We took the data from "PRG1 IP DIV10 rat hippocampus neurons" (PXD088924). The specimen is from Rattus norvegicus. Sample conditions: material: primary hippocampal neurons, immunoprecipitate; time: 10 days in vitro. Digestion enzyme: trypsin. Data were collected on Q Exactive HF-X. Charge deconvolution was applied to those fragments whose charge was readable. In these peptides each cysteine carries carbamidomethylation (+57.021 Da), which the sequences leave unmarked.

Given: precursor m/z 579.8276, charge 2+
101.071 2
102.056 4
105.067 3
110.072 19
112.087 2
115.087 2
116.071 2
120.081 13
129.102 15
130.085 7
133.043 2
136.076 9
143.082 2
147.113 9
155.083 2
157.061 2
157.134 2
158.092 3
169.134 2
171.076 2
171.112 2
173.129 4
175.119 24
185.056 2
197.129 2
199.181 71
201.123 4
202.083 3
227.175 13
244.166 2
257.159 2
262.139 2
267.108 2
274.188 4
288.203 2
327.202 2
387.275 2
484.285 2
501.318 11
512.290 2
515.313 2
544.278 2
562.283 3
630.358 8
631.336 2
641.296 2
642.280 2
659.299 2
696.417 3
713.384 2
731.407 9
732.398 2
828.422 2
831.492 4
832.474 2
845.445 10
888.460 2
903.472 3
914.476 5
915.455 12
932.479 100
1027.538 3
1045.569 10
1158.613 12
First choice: IISNTENLVR
Confidence: 0.99
Modified residues: none
Molecular formula: C49H87N15O17
Monoisotopic mass: 1157.6404 Da
Bond coverage: 9 of 9
Neutral mass: 1157.641 Da
Peak labels:
101.071 2 n/a
102.056 4 E immonium
105.067 3 n/a
110.072 19 n/a
112.087 2 R-NH3 immonium
115.087 2 n/a
116.071 2 n/a
120.081 13 n/a
129.102 15 n/a
130.085 7 n/a
133.043 2 n/a
136.076 9 n/a
143.082 2 n/a
147.113 9 n/a
155.083 2 n/a
157.061 2 n/a
157.134 2 n/a
158.092 3 y1-NH3
169.134 2 n/a
171.076 2 n/a
171.112 2 n/a
173.129 4 int IS-CO
175.119 24 y1
185.056 2 n/a
197.129 2 n/a
199.181 71 a2
201.123 4 int IS
202.083 3 int SN
227.175 13 b2
244.166 2 n/a
257.159 2 y2-NH3
262.139 2 n/a
267.108 2 n/a
274.188 4 y2
288.203 2 n/a
327.202 2 int NLV
387.275 2 y3
484.285 2 y4-NH3
501.318 11 y4
512.290 2 n/a
515.313 2 n/a
544.278 2 n/a
562.283 3 n/a
630.358 8 y5
631.336 2 n/a
641.296 2 n/a
642.280 2 n/a
659.299 2 n/a
696.417 3 n/a
713.384 2 y6-H2O
731.407 9 y6
732.398 2 n/a
828.422 2 y7-NH3
831.492 4 n/a
832.474 2 n/a
845.445 10 y7
888.460 2 n/a
903.472 3 n/a
914.476 5 y8-H2O
915.455 12 y8-NH3
932.479 100 y8
1027.538 3 n/a
1045.569 10 y9
1158.613 12 n/a